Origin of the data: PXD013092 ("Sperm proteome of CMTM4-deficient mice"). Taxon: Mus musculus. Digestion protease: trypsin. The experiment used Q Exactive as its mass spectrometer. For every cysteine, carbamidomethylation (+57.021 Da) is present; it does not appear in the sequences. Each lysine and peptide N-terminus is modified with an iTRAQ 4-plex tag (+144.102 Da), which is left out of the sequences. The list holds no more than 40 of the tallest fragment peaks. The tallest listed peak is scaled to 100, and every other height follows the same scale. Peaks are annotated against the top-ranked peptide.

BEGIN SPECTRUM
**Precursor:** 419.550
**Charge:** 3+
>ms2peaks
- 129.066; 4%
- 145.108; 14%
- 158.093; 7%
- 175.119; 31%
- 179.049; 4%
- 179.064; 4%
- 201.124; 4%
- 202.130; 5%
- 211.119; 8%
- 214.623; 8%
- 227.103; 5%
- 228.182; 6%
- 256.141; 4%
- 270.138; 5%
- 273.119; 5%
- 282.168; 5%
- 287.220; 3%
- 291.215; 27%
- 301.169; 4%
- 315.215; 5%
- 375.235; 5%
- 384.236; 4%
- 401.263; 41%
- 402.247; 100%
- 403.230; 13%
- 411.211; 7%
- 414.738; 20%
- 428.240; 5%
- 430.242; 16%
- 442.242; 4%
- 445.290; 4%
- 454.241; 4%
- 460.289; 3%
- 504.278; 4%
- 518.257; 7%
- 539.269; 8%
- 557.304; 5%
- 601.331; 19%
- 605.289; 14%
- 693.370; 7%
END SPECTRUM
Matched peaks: y1 +R 175.119, y3 +LD 403.230, y4 +D 518.257, y5 +S 605.289, b1 +H 282.168, b2 +E 411.211, b3 +Q 539.269, b3^2+ 270.138, y1-NH3 158.093, y2-NH3 273.119, intact tag 145.108
Peptide candidates:
1) HEQISDLDR | 0.99
PTMs: only the fixed ones
Molecular formula: C49[13C]3H85N16[15N]O19
Monoisotopic mass: 1255.6279 Da
Share of listed intensity explained: 26%
Backbone bonds with an ion: 7 of 8
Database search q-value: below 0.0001
Protein: Tripeptidyl-peptidase 2 (Tpp2, Q64514)
Taxon: Mus musculus